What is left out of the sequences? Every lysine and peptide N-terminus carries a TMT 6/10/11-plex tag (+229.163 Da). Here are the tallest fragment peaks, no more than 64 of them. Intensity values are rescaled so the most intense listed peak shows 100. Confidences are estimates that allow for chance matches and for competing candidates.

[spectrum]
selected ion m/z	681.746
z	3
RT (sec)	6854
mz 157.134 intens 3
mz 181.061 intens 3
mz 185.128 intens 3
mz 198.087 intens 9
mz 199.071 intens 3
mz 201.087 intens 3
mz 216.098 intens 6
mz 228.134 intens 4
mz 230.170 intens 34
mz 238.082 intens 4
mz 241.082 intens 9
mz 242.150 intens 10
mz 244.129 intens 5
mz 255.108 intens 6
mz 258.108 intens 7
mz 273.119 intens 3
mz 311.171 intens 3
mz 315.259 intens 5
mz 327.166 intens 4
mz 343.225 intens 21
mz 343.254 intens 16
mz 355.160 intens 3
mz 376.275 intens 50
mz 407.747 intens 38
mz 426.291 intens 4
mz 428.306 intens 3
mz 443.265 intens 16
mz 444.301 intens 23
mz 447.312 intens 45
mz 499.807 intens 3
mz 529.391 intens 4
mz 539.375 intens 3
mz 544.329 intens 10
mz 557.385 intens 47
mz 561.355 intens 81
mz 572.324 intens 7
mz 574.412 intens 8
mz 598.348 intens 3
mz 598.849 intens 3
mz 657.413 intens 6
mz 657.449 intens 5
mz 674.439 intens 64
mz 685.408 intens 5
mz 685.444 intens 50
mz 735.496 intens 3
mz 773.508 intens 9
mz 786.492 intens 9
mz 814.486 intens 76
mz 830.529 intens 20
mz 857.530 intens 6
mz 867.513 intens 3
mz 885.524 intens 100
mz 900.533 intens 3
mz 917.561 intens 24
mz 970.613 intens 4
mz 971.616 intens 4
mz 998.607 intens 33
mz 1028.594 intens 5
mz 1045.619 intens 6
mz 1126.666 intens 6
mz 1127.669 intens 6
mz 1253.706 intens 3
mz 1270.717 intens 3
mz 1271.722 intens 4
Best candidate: ITLQEALQSGVLNAK (very high, 99%)
Molecular formula: C85[13C]8H161N21[15N]2O27; Calculated monoisotopic mass: 2042.2141 Da; Intensity explained: 86%; Cleavages seen: 14 of 14; Observed mass: 2042.216 Da; Residues the ladder does not order: none
Fragment ions:
mz,ion
157.13,internal AL-CO
185.13,internal AL
198.09,internal QS-H2O
201.09,internal EA
216.10,internal QS
228.13,internal LN
230.17,whole tag
242.15,internal LQ
244.13,internal SGV
255.11,internal QSG-H2O
258.11,internal QE
273.12,internal QSG
315.26,a1
343.25,b1
376.28,y1
426.29,b2-H2O
444.30,b2
447.31,y2
529.39,a3
539.38,b3-H2O
544.33,y3-NH3
557.39,b3
561.36,y3
657.41,y4-NH3
657.45,a4
674.44,y4
685.44,b4
773.51,y5
786.49,a5
814.49,b5
830.53,y6
857.53,a6
867.51,b6-H2O
885.52,b6
900.53,y7-NH3
917.56,y7
970.61,a7
971.62,a7 isotope
998.61,b7
1028.59,y8-NH3
1045.62,y8
1126.67,b8
1127.67,b8 isotope
1270.72,b10
1271.72,b10 isotope

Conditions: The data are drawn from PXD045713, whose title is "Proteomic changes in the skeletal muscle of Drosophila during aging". This one is from Drosophila melanogaster. Recorded for this sample: run type: fraction series; strain: w1118; material: thorax (skeletal muscle), male; mixed conditions: age 1 week and 8 weeks; fraction: 7. Peptides were generated by digestion with trypsin. Tandem mass spectra were obtained on Orbitrap Fusion by means of HCD fragmentation.